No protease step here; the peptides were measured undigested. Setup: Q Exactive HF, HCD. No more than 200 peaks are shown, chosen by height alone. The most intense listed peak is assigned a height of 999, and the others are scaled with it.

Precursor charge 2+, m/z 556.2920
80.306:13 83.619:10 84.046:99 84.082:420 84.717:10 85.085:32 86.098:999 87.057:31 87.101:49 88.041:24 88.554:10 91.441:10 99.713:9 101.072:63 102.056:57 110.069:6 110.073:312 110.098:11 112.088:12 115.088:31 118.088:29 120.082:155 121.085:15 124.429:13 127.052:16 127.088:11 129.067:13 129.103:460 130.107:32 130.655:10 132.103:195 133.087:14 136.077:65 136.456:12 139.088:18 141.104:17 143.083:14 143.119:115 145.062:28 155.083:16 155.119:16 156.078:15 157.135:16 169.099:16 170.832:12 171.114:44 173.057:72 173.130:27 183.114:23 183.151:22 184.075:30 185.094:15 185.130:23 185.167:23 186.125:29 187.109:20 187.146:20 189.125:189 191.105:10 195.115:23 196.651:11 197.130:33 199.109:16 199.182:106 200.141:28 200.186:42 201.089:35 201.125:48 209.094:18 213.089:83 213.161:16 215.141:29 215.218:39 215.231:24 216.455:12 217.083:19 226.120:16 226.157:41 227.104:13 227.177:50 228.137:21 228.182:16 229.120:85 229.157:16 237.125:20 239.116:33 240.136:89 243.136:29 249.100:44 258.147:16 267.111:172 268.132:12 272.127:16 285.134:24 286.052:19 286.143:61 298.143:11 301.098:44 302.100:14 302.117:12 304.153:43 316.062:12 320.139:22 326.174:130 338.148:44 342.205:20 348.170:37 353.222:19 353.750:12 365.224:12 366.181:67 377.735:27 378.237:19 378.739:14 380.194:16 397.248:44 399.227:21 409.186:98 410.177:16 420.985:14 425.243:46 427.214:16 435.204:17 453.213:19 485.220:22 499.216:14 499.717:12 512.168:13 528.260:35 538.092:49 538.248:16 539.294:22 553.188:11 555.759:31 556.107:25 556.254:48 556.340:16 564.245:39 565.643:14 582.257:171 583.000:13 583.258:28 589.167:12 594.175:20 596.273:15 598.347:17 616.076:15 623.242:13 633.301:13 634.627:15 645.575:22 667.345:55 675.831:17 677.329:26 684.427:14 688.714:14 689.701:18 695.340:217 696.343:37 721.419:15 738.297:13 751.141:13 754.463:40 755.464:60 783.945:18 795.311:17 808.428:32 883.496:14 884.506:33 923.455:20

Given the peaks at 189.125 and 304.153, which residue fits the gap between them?
The difference is 115.028, which corresponds to aspartate (D), residue mass 115.027.

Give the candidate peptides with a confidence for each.
- HEVSEIIDGL | 99%

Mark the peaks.
imm(E-H2O) (84.046), imm(L/I) (86.098), imm(L/I)+i (87.101), imm(D) (88.041), imm(E) (102.056), imm(H) (110.073), y1 (132.103), internal-DG-CO (145.062), internal-VS-H2O (169.099), y2-H2O (171.114), internal-DG (173.057), internal-VS (187.109), y2 (189.125), internal-II-CO (199.182), internal-EV-CO (201.125), internal-EI-CO (215.141), internal-SE (217.083), internal-II (227.177), internal-II+i (228.182), internal-EV (229.120), a2 (239.116), internal-EI (243.136), b2-H2O (249.100), b2 (267.111), y3-H2O (286.143), y3 (304.153), internal-IID (342.205), b3 (366.181), y4-H2O (399.227), b4-H2O (435.204), b4 (453.213), b5-H2O (564.245), b5 (582.257), b5+i (583.258), a6 (667.345), b6-H2O (677.329), b6 (695.340), b6+i (696.343), b7 (808.428), b8 (923.455)

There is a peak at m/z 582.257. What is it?
The peak at m/z 582.257 is assigned to b5, which represents the first 5 residues (HEVSE), charge 1+.

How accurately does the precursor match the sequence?
A theoretical m/z of 556.2851 puts the error at +12.4 ppm.

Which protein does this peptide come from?
Nuclear receptor corepressor 2 (NCOR2, Q9Y618), residues 370 to 379.